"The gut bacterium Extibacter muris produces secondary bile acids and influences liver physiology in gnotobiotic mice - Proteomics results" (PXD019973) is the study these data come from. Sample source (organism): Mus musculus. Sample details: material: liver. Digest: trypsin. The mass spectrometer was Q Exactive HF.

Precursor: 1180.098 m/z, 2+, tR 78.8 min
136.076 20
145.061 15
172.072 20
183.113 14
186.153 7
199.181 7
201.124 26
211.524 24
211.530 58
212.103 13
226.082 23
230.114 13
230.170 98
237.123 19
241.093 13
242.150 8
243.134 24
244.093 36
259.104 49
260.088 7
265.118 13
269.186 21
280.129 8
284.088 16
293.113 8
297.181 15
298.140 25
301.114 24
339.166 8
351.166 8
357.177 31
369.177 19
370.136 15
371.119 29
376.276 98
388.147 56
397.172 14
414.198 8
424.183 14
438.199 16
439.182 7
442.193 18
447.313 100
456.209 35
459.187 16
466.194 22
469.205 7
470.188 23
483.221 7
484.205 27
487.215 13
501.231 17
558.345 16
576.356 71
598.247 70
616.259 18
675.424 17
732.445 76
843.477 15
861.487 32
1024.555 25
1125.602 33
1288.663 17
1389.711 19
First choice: EVSGNELIQTYTYEGVEAK[TMT6plex]
Chance of being right: 0.99
PTMs: a TMT 6/10/11-plex tag on K19
Chemical formula: C101[13C]4H164N23[15N]O37
Monoisotopic mass: 2358.1794 Da
Share of listed intensity explained: 73%
Bonds covered: 12 of 18
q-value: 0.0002
Protein: Fatty acid-binding protein, intestinal (Fabp2, P55050)
Taxon: Mus musculus
Observed mass: 2358.181 Da
Marked peaks:
  136.08 Y immonium
  145.06 int. SG
  172.07 int. GN
  201.12 a2
  212.10 int. QT-H2O
  226.08 int. NE-H2O
  230.11 int. QT
  230.17 tag ion
  237.12 int. TY-CO
  241.09 int. SGN-H2O
  242.15 int. IQ
  243.13 int. EL
  244.09 int. NE
  259.10 int. SGN
  265.12 int. TY
  293.11 int. YE
  298.14 b3-H2O
  301.11 int. GNE
  339.17 int. NEL-H2O
  357.18 int. NEL
  376.28 y1
  388.15 int. SGNE
  414.20 int. GNEL
  447.31 y2
  469.21 b5-H2O
  470.19 b5-NH3
  487.22 b5
  558.35 y3-H2O
  576.36 y3
  598.25 b6-H2O
  616.26 b6
  675.42 y4
  732.45 y5
  843.48 y6-H2O
  861.49 y6
  1024.56 y7
  1125.60 y8
  1288.66 y9
  1389.71 y10